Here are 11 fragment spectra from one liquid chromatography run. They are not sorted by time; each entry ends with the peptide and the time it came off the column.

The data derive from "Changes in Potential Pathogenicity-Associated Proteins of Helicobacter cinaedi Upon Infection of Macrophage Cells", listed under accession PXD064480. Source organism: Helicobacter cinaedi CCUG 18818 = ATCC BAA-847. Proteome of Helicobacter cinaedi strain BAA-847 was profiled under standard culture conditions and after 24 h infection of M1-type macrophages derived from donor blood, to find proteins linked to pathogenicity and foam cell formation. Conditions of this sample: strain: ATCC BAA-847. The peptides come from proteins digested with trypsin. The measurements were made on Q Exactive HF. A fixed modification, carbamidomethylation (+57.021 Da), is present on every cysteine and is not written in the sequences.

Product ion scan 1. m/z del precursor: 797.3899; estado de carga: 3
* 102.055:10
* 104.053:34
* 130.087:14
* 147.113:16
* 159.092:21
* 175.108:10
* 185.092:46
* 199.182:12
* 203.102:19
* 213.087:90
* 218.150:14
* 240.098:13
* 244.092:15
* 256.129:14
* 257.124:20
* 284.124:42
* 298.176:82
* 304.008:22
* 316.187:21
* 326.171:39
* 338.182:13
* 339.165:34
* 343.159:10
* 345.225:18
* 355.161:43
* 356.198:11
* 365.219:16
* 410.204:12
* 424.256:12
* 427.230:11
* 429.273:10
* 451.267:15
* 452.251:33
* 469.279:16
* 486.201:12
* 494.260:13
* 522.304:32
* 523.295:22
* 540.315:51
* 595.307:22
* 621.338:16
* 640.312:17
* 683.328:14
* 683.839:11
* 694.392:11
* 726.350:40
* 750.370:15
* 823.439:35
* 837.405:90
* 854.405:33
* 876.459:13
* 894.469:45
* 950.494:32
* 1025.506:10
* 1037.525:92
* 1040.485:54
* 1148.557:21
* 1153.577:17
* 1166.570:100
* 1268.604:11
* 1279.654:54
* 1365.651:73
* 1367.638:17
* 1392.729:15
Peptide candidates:
- QQVIAPGEAMPDIWQMTEFAK | near certain, 99%
Matched peaks:
imm(E)	102.06
imm(M)	104.05
y(1)-17	130.09
y(1)	147.11
imm(W)	159.09
internal PD-28	185.09
internal PD	213.09
y(2)	218.15
b(2)-17	240.10
b(2)	257.12
internal PGE	284.12
internal PDI	326.17
b(3)-18	338.18
b(3)-17	339.17
y(6)-17^2+	355.16
b(3)	356.20
y(3)	365.22
b(4)-18	451.27
b(4)-17	452.25
b(4)	469.28
internal PGEAM	486.20
y(4)	494.26
b(5)-18	522.30
b(5)-17	523.30
b(5)	540.32
y(5)	595.31
internal PDIWQ	640.31
y(11)^2+	683.33
b(7)	694.39
y(6)	726.35
b(8)	823.44
y(7)	854.41
b(9)-18	876.46
b(9)	894.47
b(10)	1025.51
y(8)	1040.49
y(9)	1153.58
y(10)	1268.60
y(11)	1365.65
Recorded at 120.7 min

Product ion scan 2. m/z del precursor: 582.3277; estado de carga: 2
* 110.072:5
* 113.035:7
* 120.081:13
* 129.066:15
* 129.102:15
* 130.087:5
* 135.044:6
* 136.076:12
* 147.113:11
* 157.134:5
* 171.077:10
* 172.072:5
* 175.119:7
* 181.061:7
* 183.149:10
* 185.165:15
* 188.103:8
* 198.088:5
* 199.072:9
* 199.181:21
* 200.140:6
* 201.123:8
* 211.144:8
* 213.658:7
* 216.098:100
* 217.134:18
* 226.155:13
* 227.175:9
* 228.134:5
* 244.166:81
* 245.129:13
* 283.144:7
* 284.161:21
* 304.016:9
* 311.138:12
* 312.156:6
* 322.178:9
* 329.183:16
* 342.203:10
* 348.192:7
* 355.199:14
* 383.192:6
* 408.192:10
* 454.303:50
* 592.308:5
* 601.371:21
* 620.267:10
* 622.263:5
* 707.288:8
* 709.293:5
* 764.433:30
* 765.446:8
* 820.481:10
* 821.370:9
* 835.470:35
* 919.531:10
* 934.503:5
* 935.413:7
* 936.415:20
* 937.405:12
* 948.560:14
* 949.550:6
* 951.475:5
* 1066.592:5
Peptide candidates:
- TNLAYFPLPK | near certain, 99%
Matched peaks:
imm(F)	120.08
y(1)-18	129.10
y(1)-17	130.09
imm(Y)	136.08
y(1)	147.11
internal PL-28	183.15
a(2)	188.10
b(2)-18	198.09
b(2)-17	199.07
internal NL-28	200.14
internal PL	211.14
b(2)	216.10
internal FP-28	217.13
y(2)-18	226.16
internal NL	228.13
y(2)	244.17
internal FP	245.13
internal YF-28	283.14
internal YF	311.14
b(3)-17	312.16
b(3)	329.18
internal LAY	348.19
b(4)-17	383.19
internal YFP	408.19
y(4)	454.30
y(5)	601.37
y(6)	764.43
y(7)	835.47
y(8)	948.56
Recorded at 100.1 min

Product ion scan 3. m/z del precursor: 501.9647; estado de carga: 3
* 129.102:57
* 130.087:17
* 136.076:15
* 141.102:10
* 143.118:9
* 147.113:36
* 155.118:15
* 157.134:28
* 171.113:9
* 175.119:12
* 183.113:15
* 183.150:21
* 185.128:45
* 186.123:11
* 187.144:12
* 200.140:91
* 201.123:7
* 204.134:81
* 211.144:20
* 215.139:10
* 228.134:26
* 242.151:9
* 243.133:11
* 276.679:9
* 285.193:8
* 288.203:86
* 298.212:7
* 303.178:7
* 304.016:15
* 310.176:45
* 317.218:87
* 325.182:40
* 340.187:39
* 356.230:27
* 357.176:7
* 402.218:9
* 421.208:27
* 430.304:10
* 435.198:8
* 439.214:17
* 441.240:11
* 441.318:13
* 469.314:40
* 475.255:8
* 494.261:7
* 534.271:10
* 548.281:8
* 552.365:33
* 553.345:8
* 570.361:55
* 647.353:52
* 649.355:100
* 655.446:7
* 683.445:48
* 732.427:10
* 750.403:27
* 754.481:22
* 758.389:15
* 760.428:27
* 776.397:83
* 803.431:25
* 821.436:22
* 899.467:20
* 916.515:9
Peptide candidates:
- KGVAITLATPLEYK | near certain, 99%
Matched peaks:
y(1)-18	129.10
y(1)-17	130.09
imm(Y)	136.08
y(1)	147.11
b(2)	186.12
b(6)-18^2+	276.68
b(3)	285.19
y(2)	310.18
y(5)^2+	325.18
internal PLE	340.19
b(4)	356.23
y(7)-18^2+	402.22
y(3)-18	421.21
y(3)	439.21
a(5)	441.32
b(5)	469.31
b(6)	570.36
y(5)	649.36
a(7)	655.45
b(7)	683.45
y(6)	750.40
b(8)	754.48
y(7)-18	803.43
y(7)	821.44
y(8)-18	916.52
Likely co-fragmented peptide: NIELMDIR [z=2] - y(1) 175.12, b(2) 228.13, y(2) 288.20, b(3) 357.18, y(4) 534.27, y(5) 647.35, y(6) 776.40
Recorded at 86.8 min

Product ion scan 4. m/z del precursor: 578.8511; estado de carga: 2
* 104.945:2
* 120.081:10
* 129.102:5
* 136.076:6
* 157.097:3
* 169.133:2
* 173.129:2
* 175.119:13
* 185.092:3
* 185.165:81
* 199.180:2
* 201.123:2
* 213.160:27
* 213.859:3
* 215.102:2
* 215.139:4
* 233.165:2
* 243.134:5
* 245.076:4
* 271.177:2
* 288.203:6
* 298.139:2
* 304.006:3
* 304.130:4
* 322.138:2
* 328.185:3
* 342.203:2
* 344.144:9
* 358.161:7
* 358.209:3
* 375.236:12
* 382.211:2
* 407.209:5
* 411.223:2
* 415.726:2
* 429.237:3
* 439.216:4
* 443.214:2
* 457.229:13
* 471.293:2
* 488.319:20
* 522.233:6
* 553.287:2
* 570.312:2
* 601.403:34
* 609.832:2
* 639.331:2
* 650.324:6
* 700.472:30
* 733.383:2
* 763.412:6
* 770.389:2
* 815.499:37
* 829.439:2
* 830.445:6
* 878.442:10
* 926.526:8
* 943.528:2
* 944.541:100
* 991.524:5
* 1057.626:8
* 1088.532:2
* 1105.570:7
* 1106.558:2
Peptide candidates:
- VIEDVIISIR | near certain, 99%
Matched peaks:
internal IS-28	173.13
y(1)	175.12
a(2)	185.17
internal IS	201.12
b(2)	213.16
internal DV	215.10
internal IE-28	215.14
internal IE	243.13
internal ED	245.08
y(2)-17	271.18
y(2)	288.20
internal DVI	328.19
b(3)	342.20
internal EDV	344.14
internal IED	358.16
y(3)-17	358.21
y(3)	375.24
a(4)	429.24
b(4)-18	439.22
b(4)	457.23
y(4)-17	471.29
y(4)	488.32
y(5)	601.40
y(6)	700.47
y(7)	815.50
y(8)-18	926.53
y(8)	944.54
y(9)	1057.63
Recorded at 101.2 min

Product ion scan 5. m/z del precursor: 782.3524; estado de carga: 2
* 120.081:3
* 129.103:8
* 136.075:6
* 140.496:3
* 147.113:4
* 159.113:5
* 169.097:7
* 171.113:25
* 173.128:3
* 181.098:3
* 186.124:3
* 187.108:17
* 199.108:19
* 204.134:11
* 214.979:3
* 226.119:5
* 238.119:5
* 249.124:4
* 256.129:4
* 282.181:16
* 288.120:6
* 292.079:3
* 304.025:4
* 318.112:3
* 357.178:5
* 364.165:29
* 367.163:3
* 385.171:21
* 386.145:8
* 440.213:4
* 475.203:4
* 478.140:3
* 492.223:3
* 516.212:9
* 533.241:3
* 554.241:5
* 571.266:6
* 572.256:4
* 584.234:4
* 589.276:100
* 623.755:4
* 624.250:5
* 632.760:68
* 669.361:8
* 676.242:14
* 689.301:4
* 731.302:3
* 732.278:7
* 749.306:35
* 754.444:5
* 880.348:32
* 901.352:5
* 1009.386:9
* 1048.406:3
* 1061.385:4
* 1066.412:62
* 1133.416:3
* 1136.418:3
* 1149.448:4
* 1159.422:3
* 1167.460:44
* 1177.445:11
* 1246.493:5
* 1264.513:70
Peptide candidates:
- VSIPTGEMCPQCGK | near certain, 99%
Matched peaks:
y(1)-18	129.10
y(1)	147.11
a(2)	159.11
b(2)-18	169.10
internal PT-28	171.11
internal PT-18	181.10
y(2)-18	186.12
b(2)	187.11
internal PT	199.11
y(2)	204.13
internal PQ	226.12
internal PTG-18	238.12
internal PTG	256.13
b(3)-18	282.18
internal TGE	288.12
internal MC	292.08
internal GEM	318.11
y(3)	364.17
internal PTGE	385.17
internal GEMC	478.14
y(4)	492.22
internal PTGEM	516.21
y(10)^2+	584.23
y(5)	589.28
y(11)-18^2+	623.76
y(11)-17^2+	624.25
y(11)^2+	632.76
internal PTGEMC	676.24
y(12)^2+	689.30
y(6)-17	732.28
y(6)	749.31
y(7)	880.35
y(8)	1009.39
y(9)-18	1048.41
y(9)	1066.41
y(10)-18	1149.45
y(10)	1167.46
y(11)-18	1246.49
y(11)	1264.51
Recorded at 66.6 min

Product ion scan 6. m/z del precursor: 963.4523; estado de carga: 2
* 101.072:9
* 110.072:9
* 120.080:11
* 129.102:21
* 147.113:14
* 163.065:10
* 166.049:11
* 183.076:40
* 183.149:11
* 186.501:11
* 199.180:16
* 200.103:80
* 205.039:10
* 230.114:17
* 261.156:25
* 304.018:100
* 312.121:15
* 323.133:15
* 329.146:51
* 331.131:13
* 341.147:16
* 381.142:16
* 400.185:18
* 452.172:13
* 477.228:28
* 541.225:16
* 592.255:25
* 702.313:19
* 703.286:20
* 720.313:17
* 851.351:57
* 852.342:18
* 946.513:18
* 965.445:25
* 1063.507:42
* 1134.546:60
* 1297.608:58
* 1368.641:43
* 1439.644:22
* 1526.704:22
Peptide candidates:
- AQEASAAYAVLMQDSENK | near certain, 99%
Matched peaks:
imm(Q)	101.07
y(1)-18	129.10
y(1)	147.11
b(2)-17	183.08
b(2)	200.10
internal ASA	230.11
y(2)	261.16
b(3)-17	312.12
b(3)	329.15
b(4)	400.19
y(4)	477.23
b(6)-17	541.23
y(5)	592.26
y(6)-18	702.31
y(6)-17	703.29
y(6)	720.31
y(7)	851.35
y(9)	1063.51
y(10)	1134.55
y(11)	1297.61
y(12)	1368.64
y(14)	1526.70
Recorded at 91.1 min

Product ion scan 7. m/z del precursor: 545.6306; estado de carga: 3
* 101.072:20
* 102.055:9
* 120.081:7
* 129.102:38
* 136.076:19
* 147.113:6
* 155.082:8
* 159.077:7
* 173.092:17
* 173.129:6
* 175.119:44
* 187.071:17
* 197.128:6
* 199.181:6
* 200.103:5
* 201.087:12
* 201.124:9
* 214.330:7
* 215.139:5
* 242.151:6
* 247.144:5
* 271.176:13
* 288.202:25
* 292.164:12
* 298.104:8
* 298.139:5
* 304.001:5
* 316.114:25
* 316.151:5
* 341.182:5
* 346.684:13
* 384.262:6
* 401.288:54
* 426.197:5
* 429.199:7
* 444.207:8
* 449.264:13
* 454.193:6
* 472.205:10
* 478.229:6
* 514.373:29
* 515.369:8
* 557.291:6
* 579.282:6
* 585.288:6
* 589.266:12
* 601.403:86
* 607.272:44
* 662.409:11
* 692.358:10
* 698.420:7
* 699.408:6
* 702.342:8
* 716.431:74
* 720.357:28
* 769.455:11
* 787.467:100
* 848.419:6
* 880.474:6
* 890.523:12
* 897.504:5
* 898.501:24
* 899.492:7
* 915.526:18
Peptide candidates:
- YKGEEIQADSLLLR | near certain, 98%
Matched peaks:
imm(Q)	101.07
imm(E)	102.06
imm(Y)	136.08
internal GE-28	159.08
internal SL-28	173.13
y(1)	175.12
internal GE	187.07
internal QA	200.10
internal SL	201.12
internal IQ	242.15
y(2)-17	271.18
y(2)	288.20
b(2)	292.16
internal GEE-18	298.10
internal DSL-18	298.14
internal GEE	316.11
internal DSL	316.15
y(3)-17	384.26
y(3)	401.29
internal GEEI	429.20
internal KGEE	444.21
y(8)-18^2+	449.26
b(4)	478.23
y(4)	514.37
b(5)-18	589.27
y(5)	601.40
b(5)	607.27
a(6)	692.36
y(6)-18	698.42
y(6)-17	699.41
b(6)-18	702.34
y(6)	716.43
b(6)	720.36
y(7)-18	769.46
y(7)	787.47
b(7)	848.42
y(8)-17	898.50
y(8)	915.53
Recorded at 81.5 min

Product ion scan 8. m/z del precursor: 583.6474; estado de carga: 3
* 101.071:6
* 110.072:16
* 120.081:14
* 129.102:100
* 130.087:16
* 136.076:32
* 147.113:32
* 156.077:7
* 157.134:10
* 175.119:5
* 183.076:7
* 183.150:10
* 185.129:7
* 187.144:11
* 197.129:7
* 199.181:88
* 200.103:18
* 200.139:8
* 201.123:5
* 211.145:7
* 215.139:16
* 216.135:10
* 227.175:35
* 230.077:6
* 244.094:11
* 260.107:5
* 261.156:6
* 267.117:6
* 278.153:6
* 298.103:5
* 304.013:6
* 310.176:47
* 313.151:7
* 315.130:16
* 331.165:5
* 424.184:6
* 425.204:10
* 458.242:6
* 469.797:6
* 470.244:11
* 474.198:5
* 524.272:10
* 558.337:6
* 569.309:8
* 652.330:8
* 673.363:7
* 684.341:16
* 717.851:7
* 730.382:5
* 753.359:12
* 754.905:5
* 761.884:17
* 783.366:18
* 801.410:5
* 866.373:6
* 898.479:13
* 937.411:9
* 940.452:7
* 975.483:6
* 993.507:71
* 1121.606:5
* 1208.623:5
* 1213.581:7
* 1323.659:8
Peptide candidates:
- LLAQDSKPIMQVDYK | near certain, 99%
Matched peaks:
imm(Q)	101.07
y(1)-18	129.10
y(1)-17	130.09
imm(Y)	136.08
y(1)	147.11
internal LA-28	157.13
internal PI-28	183.15
internal LA	185.13
a(2)	199.18
internal AQ	200.10
internal PI	211.15
internal SK	216.14
b(2)	227.18
internal QD	244.09
internal MQ	260.11
y(2)	310.18
internal AQD	315.13
y(3)	425.20
internal PIMQ	470.24
internal MQVD	474.20
y(4)	524.27
internal PIMQV	569.31
y(5)	652.33
internal PIMQVD	684.34
y(12)-17^2+	717.85
y(13)^2+	761.88
y(6)	783.37
y(8)	993.51
y(9)	1121.61
y(10)	1208.62
y(11)	1323.66
Recorded at 71.8 min

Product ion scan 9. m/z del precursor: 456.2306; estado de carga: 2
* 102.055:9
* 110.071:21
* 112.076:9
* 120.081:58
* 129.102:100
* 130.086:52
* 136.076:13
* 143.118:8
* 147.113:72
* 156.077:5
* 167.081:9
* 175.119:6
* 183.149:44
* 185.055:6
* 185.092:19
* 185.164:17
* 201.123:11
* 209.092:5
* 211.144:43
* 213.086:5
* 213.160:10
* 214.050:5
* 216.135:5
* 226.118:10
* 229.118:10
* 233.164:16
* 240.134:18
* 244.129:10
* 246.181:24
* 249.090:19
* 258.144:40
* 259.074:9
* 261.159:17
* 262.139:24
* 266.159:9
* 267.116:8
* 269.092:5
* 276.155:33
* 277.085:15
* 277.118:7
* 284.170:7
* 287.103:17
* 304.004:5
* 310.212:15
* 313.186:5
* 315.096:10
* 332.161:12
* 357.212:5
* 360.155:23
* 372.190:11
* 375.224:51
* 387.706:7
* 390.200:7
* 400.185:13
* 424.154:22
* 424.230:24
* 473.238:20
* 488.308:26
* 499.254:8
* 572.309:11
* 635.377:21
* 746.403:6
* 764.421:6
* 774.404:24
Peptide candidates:
- M(ox)EFIVEK | near certain, 99%
Matched peaks:
imm(E)	102.06
imm(F)	120.08
y(1)-18	129.10
y(1)-17	130.09
y(1)	147.11
b(2)-64	213.09
a(2)	249.09
y(2)-18	258.14
b(2)-18	259.07
y(2)	276.16
b(2)	277.09
y(3)-18	357.21
b(3)-64	360.16
internal EFI-18	372.19
y(3)	375.22
internal EFI	390.20
b(3)	424.15
parent-64^2+	424.23
b(4)-64	473.24
y(4)	488.31
b(5)-64	572.31
y(5)	635.38
y(6)-18	746.40
y(6)	764.42
Recorded at 52.4 min

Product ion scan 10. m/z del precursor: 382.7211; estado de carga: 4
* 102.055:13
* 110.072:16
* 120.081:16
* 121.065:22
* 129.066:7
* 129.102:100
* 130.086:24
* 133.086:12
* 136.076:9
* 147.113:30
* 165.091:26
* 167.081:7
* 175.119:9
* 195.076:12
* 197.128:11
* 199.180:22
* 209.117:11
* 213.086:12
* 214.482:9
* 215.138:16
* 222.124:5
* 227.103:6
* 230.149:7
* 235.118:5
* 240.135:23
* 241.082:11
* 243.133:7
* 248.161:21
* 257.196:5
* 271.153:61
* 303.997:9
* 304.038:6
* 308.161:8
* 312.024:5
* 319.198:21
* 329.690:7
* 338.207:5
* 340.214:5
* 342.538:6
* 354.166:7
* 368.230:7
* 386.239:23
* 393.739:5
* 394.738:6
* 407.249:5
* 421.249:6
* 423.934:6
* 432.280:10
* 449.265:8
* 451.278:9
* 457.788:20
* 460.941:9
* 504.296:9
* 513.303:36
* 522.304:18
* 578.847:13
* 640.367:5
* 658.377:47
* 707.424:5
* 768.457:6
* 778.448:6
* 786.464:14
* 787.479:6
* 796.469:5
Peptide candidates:
- EELIEKKPELATK | near certain, 99%
Matched peaks:
a(1)	102.06
y(1)-18	129.10
y(1)-17	130.09
y(1)	147.11
y(2)-18	230.15
b(2)-18	241.08
y(2)	248.16
y(3)	319.20
y(6)^2+	329.69
b(3)-18	354.17
y(10)^3+	386.24
y(7)^2+	393.74
y(11)^3+	423.93
y(4)	432.28
y(8)-17^2+	449.27
y(8)^2+	457.79
y(9)-18^2+	513.30
y(9)^2+	522.30
y(10)^2+	578.85
y(6)-18	640.37
y(6)	658.38
y(7)-18	768.46
y(7)	786.46
Recorded at 43.7 min

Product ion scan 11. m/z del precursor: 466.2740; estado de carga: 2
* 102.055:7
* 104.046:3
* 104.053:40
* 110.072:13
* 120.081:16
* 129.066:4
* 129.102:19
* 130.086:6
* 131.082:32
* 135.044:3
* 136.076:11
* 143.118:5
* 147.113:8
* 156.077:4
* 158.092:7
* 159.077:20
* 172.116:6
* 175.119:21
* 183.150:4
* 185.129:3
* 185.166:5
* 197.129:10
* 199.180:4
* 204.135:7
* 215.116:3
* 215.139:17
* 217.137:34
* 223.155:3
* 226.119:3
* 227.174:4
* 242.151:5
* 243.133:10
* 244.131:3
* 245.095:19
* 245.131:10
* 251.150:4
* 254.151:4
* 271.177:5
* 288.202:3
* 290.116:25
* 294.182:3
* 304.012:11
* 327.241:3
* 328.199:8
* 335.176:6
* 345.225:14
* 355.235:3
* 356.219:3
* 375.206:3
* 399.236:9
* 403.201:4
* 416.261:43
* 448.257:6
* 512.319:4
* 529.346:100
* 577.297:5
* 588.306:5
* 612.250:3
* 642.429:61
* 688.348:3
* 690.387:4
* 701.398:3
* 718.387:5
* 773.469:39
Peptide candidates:
- SAMILAGLR | near certain, 99%
Matched peaks:
imm(M)	104.05
internal AG	129.07
a(2)	131.08
y(1)-17	158.09
b(2)	159.08
y(1)	175.12
internal LA	185.13
internal IL-28	199.18
internal MI-28	217.14
internal IL	227.17
internal LAG	242.15
internal MI	245.13
y(2)-17	271.18
y(2)	288.20
b(3)	290.12
y(3)-17	328.20
y(3)	345.23
internal ILAG	355.24
a(4)	375.21
y(4)-17	399.24
b(4)	403.20
y(4)	416.26
y(5)-17	512.32
y(5)	529.35
y(6)	642.43
y(7)	773.47
Recorded at 82.5 min